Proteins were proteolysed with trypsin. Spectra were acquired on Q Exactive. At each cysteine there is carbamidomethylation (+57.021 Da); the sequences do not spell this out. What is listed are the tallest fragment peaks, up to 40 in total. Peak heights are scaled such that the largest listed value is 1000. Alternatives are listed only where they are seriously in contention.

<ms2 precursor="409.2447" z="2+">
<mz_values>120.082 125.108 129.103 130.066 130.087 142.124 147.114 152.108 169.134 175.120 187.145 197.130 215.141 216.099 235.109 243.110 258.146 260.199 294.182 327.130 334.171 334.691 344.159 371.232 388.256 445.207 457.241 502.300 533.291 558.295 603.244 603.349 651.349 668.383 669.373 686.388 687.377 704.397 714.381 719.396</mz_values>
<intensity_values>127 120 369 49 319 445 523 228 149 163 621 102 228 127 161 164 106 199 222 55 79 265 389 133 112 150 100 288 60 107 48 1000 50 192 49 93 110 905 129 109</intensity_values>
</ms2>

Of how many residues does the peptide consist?
Its length is 7 residues.

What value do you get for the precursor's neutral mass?
Mass (neutral) 816.475 Da, computed as (m/z − 1.00728) × 2.

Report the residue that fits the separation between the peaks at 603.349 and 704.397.
Between the peaks lies a gap of 101.048, matching threonine (T), for which the residue mass is 101.048.

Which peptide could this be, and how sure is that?
* LTTNQLK, probability 99%

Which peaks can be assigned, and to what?
129.103 (y1-H2O); 130.087 (y1-NH3); 147.114 (y1); 187.145 (a2); 197.130 (b2-H2O); 215.141 (b2); 216.099 (internal-TN); 243.110 (internal-NQ); 260.199 (y2); 344.159 (internal-TNQ); 371.232 (y3-NH3); 388.256 (y3); 445.207 (internal-TTNQ); 457.241 (internal-TNQL); 502.300 (y4); 558.295 (b5); 603.349 (y5); 686.388 (y6-H2O); 687.377 (y6-NH3); 704.397 (y6)

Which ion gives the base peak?
The ion at m/z 603.349 is y5, corresponding to the last 5 residues (TNQLK), charge 1+.

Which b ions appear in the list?
b2 and b5.

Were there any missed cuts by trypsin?
No, none.

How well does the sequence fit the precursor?
Taking 409.2425 as the calculated m/z, the error equals +5.3 ppm.